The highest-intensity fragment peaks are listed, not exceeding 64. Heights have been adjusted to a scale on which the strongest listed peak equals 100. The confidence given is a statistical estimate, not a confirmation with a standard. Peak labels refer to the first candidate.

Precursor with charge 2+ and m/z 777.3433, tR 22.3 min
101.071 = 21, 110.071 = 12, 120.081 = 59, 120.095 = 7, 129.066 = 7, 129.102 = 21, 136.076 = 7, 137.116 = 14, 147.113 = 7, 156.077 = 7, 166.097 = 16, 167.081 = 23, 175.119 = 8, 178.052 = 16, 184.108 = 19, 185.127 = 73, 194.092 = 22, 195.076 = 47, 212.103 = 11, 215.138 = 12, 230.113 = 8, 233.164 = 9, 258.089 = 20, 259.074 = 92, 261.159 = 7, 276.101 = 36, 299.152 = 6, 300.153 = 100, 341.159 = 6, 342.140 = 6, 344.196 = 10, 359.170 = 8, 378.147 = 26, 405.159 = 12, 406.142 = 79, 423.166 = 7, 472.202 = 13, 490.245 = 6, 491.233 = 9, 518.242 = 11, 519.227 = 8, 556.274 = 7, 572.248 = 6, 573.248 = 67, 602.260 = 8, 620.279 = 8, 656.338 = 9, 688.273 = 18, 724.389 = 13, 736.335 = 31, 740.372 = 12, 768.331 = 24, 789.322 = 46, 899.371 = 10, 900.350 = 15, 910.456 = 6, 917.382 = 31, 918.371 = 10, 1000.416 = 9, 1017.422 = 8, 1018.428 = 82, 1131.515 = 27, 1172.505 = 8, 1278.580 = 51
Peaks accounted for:
y1 185.127
y2 300.153
y4 472.202
y5 573.248
y6 688.273
y7 789.322
y8 917.382
y9 1018.428
y10 1131.515
y11 1278.580
b2 276.101
b3 423.166
y8-18 899.371
y8-17 900.350
y9-18 1000.416
b2-64 212.103
b2-18 258.089
b2-17 259.074
b3-64 359.170
b3-18 405.159
b3-17 406.142
b4-18 518.242
b4-17 519.227
b5-17 620.279
a1 101.071
parent-18^2 768.331
int. LT 215.138
int. TQ 230.113
int. FL-28 233.164
int. FL 261.159
immonium F 120.081
ID: QM(ox)FLTQTDTGDDR(+10)
Match probability: 0.99
Chemical formula: C56[13C]6H98N14[15N]4O26S; Calculated monoisotopic mass: 1552.6703 Da; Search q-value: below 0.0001; Protein: DNA-dependent protein kinase catalytic subunit (PRKDC, P78527); Protein positions: 394-406; Taxon: Homo sapiens; Order taken from the database: Q1-M2, G10-D11

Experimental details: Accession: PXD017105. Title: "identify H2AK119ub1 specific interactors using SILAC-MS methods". organism=Homo sapiens. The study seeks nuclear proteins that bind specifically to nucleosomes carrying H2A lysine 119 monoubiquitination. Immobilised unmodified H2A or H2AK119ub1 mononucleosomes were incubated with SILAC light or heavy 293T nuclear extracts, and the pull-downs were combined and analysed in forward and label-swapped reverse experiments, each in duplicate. Sample details: strain: HEK293T; material: nuclear extract pull-down; extract: mononucleosome pull-down, in-gel digest; bait: H2AK119ub1 mononucleosome and unmodified H2A mononucleosome mixed. Protease: trypsin. Data were collected with HCD fragmentation on Q Exactive.